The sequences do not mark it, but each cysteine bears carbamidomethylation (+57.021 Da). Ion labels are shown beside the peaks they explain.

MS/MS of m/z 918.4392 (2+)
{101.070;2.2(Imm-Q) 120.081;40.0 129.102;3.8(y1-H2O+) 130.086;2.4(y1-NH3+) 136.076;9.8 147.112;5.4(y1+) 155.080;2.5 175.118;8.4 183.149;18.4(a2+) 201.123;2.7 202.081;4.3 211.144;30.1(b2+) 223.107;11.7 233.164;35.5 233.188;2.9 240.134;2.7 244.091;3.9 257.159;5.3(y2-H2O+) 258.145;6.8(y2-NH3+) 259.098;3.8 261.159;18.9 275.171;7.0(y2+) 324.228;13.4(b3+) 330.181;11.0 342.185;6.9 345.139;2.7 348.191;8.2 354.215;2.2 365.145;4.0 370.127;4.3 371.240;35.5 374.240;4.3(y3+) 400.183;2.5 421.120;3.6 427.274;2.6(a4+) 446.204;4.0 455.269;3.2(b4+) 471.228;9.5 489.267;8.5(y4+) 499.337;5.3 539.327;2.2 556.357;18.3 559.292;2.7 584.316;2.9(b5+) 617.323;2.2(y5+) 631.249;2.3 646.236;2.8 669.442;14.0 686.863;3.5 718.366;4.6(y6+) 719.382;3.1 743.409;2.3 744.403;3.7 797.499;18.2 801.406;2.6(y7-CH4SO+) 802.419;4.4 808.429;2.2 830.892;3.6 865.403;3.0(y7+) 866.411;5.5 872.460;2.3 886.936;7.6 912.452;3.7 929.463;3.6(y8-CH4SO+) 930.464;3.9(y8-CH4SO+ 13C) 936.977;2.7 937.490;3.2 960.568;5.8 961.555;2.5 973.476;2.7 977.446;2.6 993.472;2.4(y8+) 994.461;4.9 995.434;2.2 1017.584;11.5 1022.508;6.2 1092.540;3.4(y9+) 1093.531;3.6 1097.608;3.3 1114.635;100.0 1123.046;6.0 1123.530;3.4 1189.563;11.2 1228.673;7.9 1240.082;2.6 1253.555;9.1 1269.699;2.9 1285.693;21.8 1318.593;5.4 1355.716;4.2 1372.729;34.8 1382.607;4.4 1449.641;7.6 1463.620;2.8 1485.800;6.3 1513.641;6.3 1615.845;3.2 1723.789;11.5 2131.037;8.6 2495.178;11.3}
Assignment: LPLMECVQM(+15.99)TQDVQK
Chance of being right: 90%
Modifications: oxidation on M9
Chemical formula: C76H130N20O26S3
Bonds covered: 13 of 14
Order not fixed by the main ion series: L1-P2

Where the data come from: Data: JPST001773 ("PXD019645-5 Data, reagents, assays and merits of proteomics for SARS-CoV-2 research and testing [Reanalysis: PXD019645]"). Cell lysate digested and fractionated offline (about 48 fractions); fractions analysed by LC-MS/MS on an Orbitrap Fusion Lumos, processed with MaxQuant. The peptides come from proteins digested with trypsin. Acquisition was done on Orbitrap Fusion Lumos.